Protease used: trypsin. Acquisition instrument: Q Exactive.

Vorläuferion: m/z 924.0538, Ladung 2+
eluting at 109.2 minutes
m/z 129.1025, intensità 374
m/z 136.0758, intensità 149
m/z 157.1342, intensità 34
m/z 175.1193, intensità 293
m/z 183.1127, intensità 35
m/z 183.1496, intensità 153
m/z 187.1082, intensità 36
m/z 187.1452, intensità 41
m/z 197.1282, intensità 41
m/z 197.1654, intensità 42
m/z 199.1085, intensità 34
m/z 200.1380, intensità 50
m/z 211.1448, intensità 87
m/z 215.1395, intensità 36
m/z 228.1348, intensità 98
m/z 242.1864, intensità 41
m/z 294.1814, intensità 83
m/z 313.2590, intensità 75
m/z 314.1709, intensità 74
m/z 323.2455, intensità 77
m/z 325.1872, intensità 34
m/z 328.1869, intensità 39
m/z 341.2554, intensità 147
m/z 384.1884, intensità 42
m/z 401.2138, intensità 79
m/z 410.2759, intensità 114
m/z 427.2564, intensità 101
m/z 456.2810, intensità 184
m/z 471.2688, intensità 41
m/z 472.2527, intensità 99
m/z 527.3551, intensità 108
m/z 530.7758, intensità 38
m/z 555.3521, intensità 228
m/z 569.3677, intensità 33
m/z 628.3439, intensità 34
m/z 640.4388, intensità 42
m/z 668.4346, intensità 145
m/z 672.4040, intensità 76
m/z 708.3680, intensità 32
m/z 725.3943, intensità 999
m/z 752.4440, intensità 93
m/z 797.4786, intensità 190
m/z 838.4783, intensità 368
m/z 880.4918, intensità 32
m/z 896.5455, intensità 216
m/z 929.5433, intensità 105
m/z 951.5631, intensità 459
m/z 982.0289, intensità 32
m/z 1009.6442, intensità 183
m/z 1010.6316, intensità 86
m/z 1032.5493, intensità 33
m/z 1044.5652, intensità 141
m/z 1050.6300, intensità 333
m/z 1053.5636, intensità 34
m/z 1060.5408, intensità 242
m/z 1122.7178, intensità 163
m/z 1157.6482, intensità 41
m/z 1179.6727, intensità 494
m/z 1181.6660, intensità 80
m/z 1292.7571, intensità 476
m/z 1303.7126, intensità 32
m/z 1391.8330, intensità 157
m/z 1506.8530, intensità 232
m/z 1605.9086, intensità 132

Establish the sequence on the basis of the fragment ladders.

With m/z 924.0538 and charge 2+, the precursor has a neutral mass of 1846.093 Da.

From the C-terminus, the y series, with water plus one proton (19.018) as its origin:
y1 175.1193: +156.1015 = R
y3 401.2138: +226.0945 = a gap that could be E + P
y4 472.2527: +71.0389 = A
y? 628.3439: +156.0912 = a gap that could be R, or G + V
y? 725.3943: +97.0504 = P
y? 838.4783: +113.0840 = L/I
y? 951.5631: +113.0848 = L/I
y? 1050.6300: +99.0669 = V
y? 1179.6727: +129.0427 = E
y? 1292.7571: +113.0844 = L/I
y? 1391.8330: +99.0759 = V
y? 1506.8530: +115.0200 = D
y? 1605.9086: +99.0556 = V
Difference between MH+ and the last y ion: 241.19 = a gap that could be K + L/I

We read the b series from the N-terminus, starting from a proton (1.007):
b2 242.1864: +241.1791 = a gap that could be K + L/I
b3 341.2554: +99.0690 = V
b4 456.2810: +115.0256 = D
b5 555.3521: +99.0711 = V
b6 668.4346: +113.0825 = L/I
b7 797.4786: +129.0440 = E
b8 896.5455: +99.0669 = V
b10 1122.7178: +226.1723 = maybe L/I + L/I

These steps get as far as [gap 241.1791]VDVLEVLLP[gap 156.0912]A[gap 226.0945]R, leaving the gaps open. Leu and Ile weigh the same, so both are written L.

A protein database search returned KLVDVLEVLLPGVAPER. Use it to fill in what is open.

KL accounts for the 241.1791 gap (calc. 241.179).
GV accounts for the 156.0912 gap (calc. 156.090).
PE accounts for the 226.0945 gap (calc. 226.095).
Peptide mass: 1846.093 Da (calculated).

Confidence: 0.99
Peak labels: 175.1193 = y1; 183.1496 = internal-LP-CO; 211.1448 = internal-LP; 228.1348 = internal-GVA; 242.1864 = b2; 313.2590 = a3; 314.1709 = internal-VDV; 323.2455 = b3-H2O; 325.1872 = internal-PGVA; 328.1869 = internal-LVD; 341.2554 = b3; 384.1884 = y3-NH3; 401.2138 = y3; 427.2564 = internal-LVDV; 456.2810 = b4; 472.2527 = y4; 527.3551 = a5; 555.3521 = b5; 628.3439 = y6; 640.4388 = a6; 668.4346 = b6; 708.3680 = y7-NH3; 725.3943 = y7; 797.4786 = b7; 838.4783 = y8; 896.5455 = b8; 951.5631 = y9; 1050.6300 = y10; 1122.7178 = b10; 1179.6727 = y11; 1292.7571 = y12; 1391.8330 = y13; 1506.8530 = y14; 1605.9086 = y15
Probable co-eluting peptide: EMGYLDVPDSLFVHLDSVPALPAQR (3+, m/z 923.80): 471.2688 = y4; 752.4440 = y7; 1053.5636 = y10; 1303.7126 = y12